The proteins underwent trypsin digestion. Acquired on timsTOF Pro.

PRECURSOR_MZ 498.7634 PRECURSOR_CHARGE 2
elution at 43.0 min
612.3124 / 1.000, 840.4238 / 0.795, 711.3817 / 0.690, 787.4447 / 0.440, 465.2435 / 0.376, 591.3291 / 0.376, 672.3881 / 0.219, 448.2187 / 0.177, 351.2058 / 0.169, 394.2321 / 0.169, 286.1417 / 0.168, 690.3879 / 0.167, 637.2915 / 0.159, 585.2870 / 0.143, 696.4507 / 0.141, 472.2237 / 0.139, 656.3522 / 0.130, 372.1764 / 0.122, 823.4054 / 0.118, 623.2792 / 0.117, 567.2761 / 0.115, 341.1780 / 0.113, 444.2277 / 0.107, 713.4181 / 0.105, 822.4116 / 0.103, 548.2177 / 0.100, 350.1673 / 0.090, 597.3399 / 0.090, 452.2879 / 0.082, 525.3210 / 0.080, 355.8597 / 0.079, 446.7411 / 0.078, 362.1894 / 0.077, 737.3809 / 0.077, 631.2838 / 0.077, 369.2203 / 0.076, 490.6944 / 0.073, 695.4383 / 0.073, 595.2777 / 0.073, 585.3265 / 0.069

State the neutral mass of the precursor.
995.512 Da, which is the difference m/z − 1.00728 multiplied by 2.

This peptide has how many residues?
9 residues long.

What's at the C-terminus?
Residue: lysine (K).

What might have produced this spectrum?
GVEVFNFGK
Confidence: firm

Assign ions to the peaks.
286.1417 = b3; 351.2058 = y3; 448.2187 = y4-NH3; 465.2435 = y4; 595.2777 = y5-NH3; 612.3124 = y5; 711.3817 = y6; 822.4116 = y7-H2O; 823.4054 = y7-NH3; 840.4238 = y7

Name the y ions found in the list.
y3, y4, y5, y6 and y7.

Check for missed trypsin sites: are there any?
None present.

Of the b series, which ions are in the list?
b3.